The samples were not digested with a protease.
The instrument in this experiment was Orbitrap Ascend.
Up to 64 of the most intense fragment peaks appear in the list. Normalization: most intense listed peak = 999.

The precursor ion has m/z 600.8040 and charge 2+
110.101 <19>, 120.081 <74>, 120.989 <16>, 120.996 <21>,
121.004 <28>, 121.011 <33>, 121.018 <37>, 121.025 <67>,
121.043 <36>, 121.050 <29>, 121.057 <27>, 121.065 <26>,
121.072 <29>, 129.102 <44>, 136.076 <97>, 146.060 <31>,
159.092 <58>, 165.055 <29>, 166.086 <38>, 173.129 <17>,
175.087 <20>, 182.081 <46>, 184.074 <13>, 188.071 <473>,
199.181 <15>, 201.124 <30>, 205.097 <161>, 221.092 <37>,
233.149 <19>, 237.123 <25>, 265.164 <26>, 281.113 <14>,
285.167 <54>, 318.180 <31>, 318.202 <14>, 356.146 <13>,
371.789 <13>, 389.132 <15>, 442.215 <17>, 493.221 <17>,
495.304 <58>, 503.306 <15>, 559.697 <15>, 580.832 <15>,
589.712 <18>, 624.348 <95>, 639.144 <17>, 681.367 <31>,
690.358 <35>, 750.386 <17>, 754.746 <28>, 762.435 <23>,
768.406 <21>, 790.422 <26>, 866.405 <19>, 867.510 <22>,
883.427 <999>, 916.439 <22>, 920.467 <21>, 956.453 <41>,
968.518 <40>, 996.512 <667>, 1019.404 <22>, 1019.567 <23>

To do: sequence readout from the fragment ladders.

With m/z 600.8040 and charge 2+, the precursor has a neutral mass of 1199.593 Da.

y series from the C-terminal end, starting value H2O + H+ (19.018):
y1 205.097: +186.079 = W
y2 318.180: +113.083 = L/I
y 916.439: +598.259 = a gap that this step does not resolve
MH+ exceeds the last y ion by 284.16, corresponding to possibly Q + R

With a proton (1.007) as the starting point, the b ladder from the N-terminus reads:
b2 285.167: +284.160 = possibly Q + R
b4 495.304: +210.137 = possibly L/I + P
b5 624.348: +129.044 = E
b6 681.367: +57.019 = G
b7 768.406: +87.039 = S
b8 883.427: +115.021 = D
b9 996.512: +113.085 = L/I
MH+ minus water minus the last b ion: 186.08 = W

That gives <gap 284.160><gap 210.137>EGSDLW; these steps do not settle the rest. I and L are not distinguished.

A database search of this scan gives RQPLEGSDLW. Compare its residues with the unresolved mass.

284.160: RQ, 284.160 by calculation
210.137: PL, 210.137 by calculation
The whole peptide comes to 1199.593 Da, against 1199.593 measured.

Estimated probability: 99%
Peak annotations: 159.092 is imm W; 205.097 is y1; 285.167 is b2; 318.180 is y2; 389.132 is internal-EGSD; 442.215 is b8 2+; 495.304 is b4; 624.348 is b5; 681.367 is b6; 750.386 is b7-H2O; 768.406 is b7; 866.405 is b8-NH3; 883.427 is b8; 916.439 is y8; 968.518 is a9; 996.512 is b9